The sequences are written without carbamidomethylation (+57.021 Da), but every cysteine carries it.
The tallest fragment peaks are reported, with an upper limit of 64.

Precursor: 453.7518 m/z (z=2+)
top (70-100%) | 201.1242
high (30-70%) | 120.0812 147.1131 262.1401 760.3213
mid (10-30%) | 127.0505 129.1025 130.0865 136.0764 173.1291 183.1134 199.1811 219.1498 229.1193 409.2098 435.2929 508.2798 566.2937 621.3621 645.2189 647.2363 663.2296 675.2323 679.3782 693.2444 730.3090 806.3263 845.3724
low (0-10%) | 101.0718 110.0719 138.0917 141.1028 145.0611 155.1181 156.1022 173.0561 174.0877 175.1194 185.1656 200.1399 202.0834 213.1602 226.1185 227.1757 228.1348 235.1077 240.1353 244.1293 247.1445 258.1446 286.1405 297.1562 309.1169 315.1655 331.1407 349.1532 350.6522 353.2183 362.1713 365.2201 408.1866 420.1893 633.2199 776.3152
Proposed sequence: GDLIVFDK
Probability: 99%
Alternative assignments: n/a
Monoisotopic mass: 905.4858 Da | Precursor error: +3.5 ppm | Intensity explained: 31% | Backbone bonds with an ion: 6 of 7
Ions assigned: 147.11 -> y1, 262.14 -> y2, 409.21 -> y3, 508.28 -> y4, 621.36 -> y5, 173.06 -> b2, 286.14 -> b3, 129.10 -> y1-H2O, 130.09 -> y1-NH3, 244.13 -> y2-H2O, 145.06 -> a2, 258.14 -> a3, 362.17 -> internal VFD, 120.08 -> immonium F

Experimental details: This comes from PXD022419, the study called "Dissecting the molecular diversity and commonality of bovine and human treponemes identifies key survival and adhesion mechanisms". Sample details: material: cell pellet. enzyme=trypsin. Note that the instrument was Q Exactive.